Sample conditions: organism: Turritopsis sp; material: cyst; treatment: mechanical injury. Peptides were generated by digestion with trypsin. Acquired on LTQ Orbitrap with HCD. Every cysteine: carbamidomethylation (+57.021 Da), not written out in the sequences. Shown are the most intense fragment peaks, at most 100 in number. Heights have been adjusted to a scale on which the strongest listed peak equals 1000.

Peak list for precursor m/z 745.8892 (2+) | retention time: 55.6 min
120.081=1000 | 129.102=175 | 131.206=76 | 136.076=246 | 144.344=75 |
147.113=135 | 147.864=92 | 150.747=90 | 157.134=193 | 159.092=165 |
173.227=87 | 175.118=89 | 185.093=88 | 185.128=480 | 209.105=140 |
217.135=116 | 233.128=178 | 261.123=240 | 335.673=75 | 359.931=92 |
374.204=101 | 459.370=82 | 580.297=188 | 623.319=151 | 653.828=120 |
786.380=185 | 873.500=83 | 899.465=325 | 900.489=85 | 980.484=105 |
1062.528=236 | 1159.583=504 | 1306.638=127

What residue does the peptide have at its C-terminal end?
That is lysine (K).

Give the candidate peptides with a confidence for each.
IAFPYLYNNFTK
Conf.: 0.99

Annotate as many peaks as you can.
120.081 is imm F, 1159.583 is y9, 185.128 is b2, 899.465 is y7, 136.076 is imm Y, 261.123 is internal PY, 1062.528 is y8, 157.134 is a2, 580.297 is y9^2, 786.380 is y6, 233.128 is internal PY-CO, 129.102 is y1-H2O, 623.319 is y5, 147.113 is y1, 1306.638 is y10, 653.828 is y10^2

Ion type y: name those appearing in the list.
y1, y5, y6, y7, y8, y9 and y10.

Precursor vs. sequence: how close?
Using the theoretical m/z of 745.8876, one obtains an error of +2.2 ppm.

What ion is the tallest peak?
It is imm F at m/z 120.081: the immonium ion of phenylalanine.